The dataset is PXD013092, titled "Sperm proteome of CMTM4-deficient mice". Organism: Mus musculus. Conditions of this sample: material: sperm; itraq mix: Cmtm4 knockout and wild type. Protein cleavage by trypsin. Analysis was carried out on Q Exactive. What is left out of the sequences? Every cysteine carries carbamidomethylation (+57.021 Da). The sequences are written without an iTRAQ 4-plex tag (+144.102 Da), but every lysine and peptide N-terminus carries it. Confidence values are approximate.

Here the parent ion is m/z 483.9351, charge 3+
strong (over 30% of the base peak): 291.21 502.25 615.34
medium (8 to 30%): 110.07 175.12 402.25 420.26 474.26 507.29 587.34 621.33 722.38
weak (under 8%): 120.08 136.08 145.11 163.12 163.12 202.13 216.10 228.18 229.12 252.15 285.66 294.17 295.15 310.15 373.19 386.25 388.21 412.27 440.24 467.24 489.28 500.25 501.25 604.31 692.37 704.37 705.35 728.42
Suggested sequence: GWNILTNSEK
How sure: confident
Formula: C59[13C]6H104N16[15N]2O19; Monoisotopic mass: 1448.7867 Da; Precursor error: -2.2 ppm; Intensity explained: 75%; Bonds covered: 9 of 9; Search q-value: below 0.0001; Protein's organism: Mus musculus
Annotation:
cleaved tag: 145.11
b1: 202.13
int. TN: 216.10
y1: 291.21
b2: 388.21
y2-18: 402.25
y2: 420.26
a3: 474.26
y3-18: 489.28
b3: 502.25
y3: 507.29
a4: 587.34
y4-17: 604.31
b4: 615.34
y4: 621.33
y5-18: 704.37
y5-17: 705.35
y5: 722.38
b5: 728.42